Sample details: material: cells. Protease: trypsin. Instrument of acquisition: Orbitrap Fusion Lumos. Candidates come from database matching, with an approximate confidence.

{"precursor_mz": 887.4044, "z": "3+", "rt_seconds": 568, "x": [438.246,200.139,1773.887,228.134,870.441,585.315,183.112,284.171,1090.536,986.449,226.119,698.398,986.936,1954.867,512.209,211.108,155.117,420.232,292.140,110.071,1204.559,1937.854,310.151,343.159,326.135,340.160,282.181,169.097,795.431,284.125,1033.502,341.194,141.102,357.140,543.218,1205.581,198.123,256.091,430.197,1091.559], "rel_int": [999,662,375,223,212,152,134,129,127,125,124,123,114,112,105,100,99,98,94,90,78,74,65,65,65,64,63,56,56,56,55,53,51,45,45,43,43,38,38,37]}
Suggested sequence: NLDSATSPQNGDQQNGYGDLFPGHK (very high)
Monoisotopic mass: 2659.1899 Da
Precursor mass error: +0.6 ppm
Matched intensity: 75%
Neutral mass: 2659.191 Da
Order taken from the database: N1-L2, A5-S7, P8-Q14, G18-D19, H24-K25
Labelled peaks:
284.171: y(2)
341.194: y(3)
438.246: y(4)
585.315: y(5)
698.398: y(6)
870.441: y(8)
1033.502: y(9)
1090.536: y(10)
1204.559: y(11)
986.449: y(18)^2+
228.134: b(2)
343.159: b(3)
430.197: b(4)
420.232: y(4)-H2O
795.431: y(7)-H2O
1954.867: y(18)-NH3
211.108: b(2)-NH3
326.135: b(3)-NH3
200.139: a(2)
198.123: PQ-CO internal
226.119: PQ internal
292.140: PGH internal
340.160: PQN internal
512.209: PQNGD internal
110.071: Imm-H